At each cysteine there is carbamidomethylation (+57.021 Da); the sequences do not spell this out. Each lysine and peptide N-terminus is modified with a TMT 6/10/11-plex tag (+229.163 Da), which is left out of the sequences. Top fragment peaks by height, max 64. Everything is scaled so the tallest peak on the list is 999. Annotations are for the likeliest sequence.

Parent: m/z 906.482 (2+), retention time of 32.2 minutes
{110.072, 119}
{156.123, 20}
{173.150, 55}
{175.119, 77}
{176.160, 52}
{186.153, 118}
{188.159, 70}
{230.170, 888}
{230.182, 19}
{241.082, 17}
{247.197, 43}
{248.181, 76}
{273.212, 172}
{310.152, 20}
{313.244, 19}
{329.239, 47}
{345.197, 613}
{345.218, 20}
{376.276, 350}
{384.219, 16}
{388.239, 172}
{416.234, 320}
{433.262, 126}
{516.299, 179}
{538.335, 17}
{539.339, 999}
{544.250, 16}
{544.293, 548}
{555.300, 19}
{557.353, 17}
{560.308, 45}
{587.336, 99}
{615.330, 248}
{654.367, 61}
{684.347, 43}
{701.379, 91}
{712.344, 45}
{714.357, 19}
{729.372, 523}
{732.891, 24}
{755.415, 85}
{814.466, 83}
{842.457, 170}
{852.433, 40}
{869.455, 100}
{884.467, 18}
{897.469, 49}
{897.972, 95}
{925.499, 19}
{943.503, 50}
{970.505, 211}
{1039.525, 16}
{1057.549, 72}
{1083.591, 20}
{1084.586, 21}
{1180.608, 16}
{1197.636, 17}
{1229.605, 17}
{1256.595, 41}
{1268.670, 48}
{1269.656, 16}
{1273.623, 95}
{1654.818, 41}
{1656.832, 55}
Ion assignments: 230.170 [intact tag], 345.197 [b(1)], 376.276 [y(1)], 388.239 [a(2)], 416.234 [b(2)], 516.299 [a(3)], 539.339 [y(2)], 544.293 [b(3)], 587.336 [a(4)], 615.330 [b(4)], 654.367 [y(3)], 701.379 [a(5)], 712.344 [b(5)-NH3], 729.372 [b(5)], 755.415 [y(4)], 814.466 [a(6)], 842.457 [b(6)], 852.433 [y(5)-NH3], 869.455 [y(5)], 897.469 [precursor-H2O 2+], 897.972 [precursor-NH3 2+], 925.499 [b(7)-H2O], 943.503 [b(7)], 970.505 [y(6)], 1057.549 [b(8)], 1083.591 [y(7)], 1084.586 [y(7) isotope], 1180.608 [y(8)-NH3], 1197.636 [y(8)], 1256.595 [b(10)-NH3], 1268.670 [y(9)], 1273.623 [b(10)]
ID: DAQANITNTN[Deamidated]YK (firm, 99%)
Backbone bonds with an ion: 11 of 11; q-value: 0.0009; From protein: Nebulin (Neb, A0A571BF58); Residues: 2122-2133; Organism: Mus musculus

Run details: Derived from Mus musculus. Sample conditions: strain: C57BL/6 background; material: tibialis anterior muscle; health: mixed: healthy and Duchenne muscular dystrophy models; time: 80 weeks of age; multiplexed genotypes: wild type, mdx, mdx52 (3 mice each); fraction: IEF fraction 24. The protein sample was treated with trypsin for digestion. Instrument used: Q Exactive. Fragmentation used: HCD.